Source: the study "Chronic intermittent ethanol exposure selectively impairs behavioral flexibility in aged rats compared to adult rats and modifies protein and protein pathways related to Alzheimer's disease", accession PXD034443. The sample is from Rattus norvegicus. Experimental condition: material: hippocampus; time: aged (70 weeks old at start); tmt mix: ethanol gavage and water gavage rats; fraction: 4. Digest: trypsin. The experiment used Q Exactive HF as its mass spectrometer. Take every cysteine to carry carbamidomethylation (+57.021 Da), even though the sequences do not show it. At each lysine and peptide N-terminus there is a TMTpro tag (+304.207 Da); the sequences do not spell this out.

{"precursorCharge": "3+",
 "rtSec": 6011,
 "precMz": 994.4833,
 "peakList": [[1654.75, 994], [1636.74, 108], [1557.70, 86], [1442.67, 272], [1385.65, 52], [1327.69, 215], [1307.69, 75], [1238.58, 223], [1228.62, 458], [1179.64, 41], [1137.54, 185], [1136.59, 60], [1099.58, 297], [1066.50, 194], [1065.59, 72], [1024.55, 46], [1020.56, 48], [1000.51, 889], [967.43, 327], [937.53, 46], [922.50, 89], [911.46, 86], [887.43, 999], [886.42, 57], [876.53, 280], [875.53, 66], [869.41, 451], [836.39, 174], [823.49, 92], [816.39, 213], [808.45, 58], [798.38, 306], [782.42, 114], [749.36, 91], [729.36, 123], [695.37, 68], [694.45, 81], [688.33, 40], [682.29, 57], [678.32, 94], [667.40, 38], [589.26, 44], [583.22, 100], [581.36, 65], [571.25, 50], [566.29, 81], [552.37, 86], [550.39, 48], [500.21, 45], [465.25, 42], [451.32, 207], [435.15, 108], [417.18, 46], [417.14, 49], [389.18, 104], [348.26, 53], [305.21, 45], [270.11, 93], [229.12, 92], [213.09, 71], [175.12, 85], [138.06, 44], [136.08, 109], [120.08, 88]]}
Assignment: CTYSALVEVPDGFTAVMSASTWER [very strong, 99%]
Mods: only the fixed ones; Elemental formula: C125[13C]7H202N30[15N]2O42S2; Matched intensity: 75%; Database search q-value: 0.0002; Protein match: Aminopeptidase B (Rnpep, O09175); Protein positions: 189-212; Organism: Rattus norvegicus
Fragment annotation: 175.12 [y1] | 678.32 [y5] | 749.36 [y6] | 836.39 [y7] | 967.43 [y8] | 1066.50 [y9] | 1137.54 [y10] | 1238.58 [y11] | 1385.65 [y12] | 1442.67 [y13] | 1557.70 [y14] | 1654.75 [y15] | 465.25 [b1] | 566.29 [b2] | 729.36 [b3] | 816.39 [b4] | 887.43 [b5] | 1000.51 [b6] | 1099.58 [b7] | 1228.62 [b8] | 1327.69 [b9] | 1636.74 [y15-H2O] | 798.38 [b4-H2O] | 869.41 [b5-H2O] | 213.09 [int. PD] | 229.12 [int. VE] | 270.11 [int. PDG] | 417.18 [int. TWE] | 589.26 [int. PDGFTA] | 120.08 [imm. F] | 136.08 [imm. Y] | 305.21 [whole tag]